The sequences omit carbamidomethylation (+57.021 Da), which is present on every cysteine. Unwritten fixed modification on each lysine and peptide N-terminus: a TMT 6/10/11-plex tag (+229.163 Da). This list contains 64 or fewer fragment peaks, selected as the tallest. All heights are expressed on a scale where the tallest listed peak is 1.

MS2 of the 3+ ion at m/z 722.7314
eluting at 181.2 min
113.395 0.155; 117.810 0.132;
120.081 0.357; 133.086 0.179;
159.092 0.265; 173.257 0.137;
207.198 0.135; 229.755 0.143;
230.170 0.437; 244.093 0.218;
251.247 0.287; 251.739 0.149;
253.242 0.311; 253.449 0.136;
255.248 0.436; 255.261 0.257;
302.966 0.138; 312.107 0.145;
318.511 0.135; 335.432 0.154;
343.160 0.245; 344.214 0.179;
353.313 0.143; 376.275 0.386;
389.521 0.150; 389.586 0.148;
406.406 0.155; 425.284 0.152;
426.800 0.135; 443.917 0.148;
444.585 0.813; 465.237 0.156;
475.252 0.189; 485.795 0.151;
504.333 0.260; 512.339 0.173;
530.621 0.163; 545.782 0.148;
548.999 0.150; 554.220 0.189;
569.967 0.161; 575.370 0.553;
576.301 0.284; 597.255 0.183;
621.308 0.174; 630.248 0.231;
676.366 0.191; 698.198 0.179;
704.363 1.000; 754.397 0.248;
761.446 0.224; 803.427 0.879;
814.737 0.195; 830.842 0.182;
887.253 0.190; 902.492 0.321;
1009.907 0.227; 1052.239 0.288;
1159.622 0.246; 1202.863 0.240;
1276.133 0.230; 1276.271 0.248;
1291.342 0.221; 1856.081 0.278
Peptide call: NMTQVVQDFLWAQK (very strong, 99%)
PTMs: only the fixed ones; Molecular formula: C93[13C]8H158N22[15N]2O26S; Mass error: +0.7 ppm; Backbone bonds with an ion: 10 of 13; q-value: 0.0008; Species: Cyprinodon variegatus
Peak annotations:
113.395 0.155 <n/a>; 117.810 0.132 <n/a>;
120.081 0.357 <Imm-F>; 133.086 0.179 <n/a>;
159.092 0.265 <Imm-W>; 173.257 0.137 <n/a>;
207.198 0.135 <n/a>; 229.755 0.143 <n/a>;
230.170 0.437 <cleaved tag>; 244.093 0.218 <n/a>;
251.247 0.287 <n/a>; 251.739 0.149 <n/a>;
253.242 0.311 <n/a>; 253.449 0.136 <n/a>;
255.248 0.436 <n/a>; 255.261 0.257 <n/a>;
302.966 0.138 <n/a>; 312.107 0.145 <n/a>;
318.511 0.135 <n/a>; 335.432 0.154 <n/a>;
343.160 0.245 <internal VQD>; 344.214 0.179 <b(1)>;
353.313 0.143 <n/a>; 376.275 0.386 <y(1)>;
389.521 0.150 <n/a>; 389.586 0.148 <n/a>;
406.406 0.155 <n/a>; 425.284 0.152 <n/a>;
426.800 0.135 <n/a>; 443.917 0.148 <n/a>;
444.585 0.813 <n/a>; 465.237 0.156 <n/a>;
475.252 0.189 <b(2)>; 485.795 0.151 <n/a>;
504.333 0.260 <y(2)>; 512.339 0.173 <n/a>;
530.621 0.163 <n/a>; 545.782 0.148 <n/a>;
548.999 0.150 <n/a>; 554.220 0.189 <n/a>;
569.967 0.161 <n/a>; 575.370 0.553 <y(3)>;
576.301 0.284 <b(3)>; 597.255 0.183 <n/a>;
621.308 0.174 <n/a>; 630.248 0.231 <n/a>;
676.366 0.191 <a(4)>; 698.198 0.179 <n/a>;
704.363 1.000 <b(4)>; 754.397 0.248 <n/a>;
761.446 0.224 <y(4)>; 803.427 0.879 <b(5)>;
814.737 0.195 <n/a>; 830.842 0.182 <n/a>;
887.253 0.190 <n/a>; 902.492 0.321 <b(6)>;
1009.907 0.227 <n/a>; 1052.239 0.288 <n/a>;
1159.622 0.246 <n/a>; 1202.863 0.240 <n/a>;
1276.133 0.230 <n/a>; 1276.271 0.248 <n/a>;
1291.342 0.221 <n/a>; 1856.081 0.278 <n/a>

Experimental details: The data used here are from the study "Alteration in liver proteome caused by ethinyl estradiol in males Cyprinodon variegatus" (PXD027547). Organism(s): Cyprinodon variegatus. Sample details: run type: fraction series; material: liver; sex: male; TMT mix: 5 ethinyl estradiol 100 ng/L pools and 5 solvent control (DMSO) pools; time: 7 days exposure. Digestion: trypsin. The instrument was LTQ Orbitrap Elite.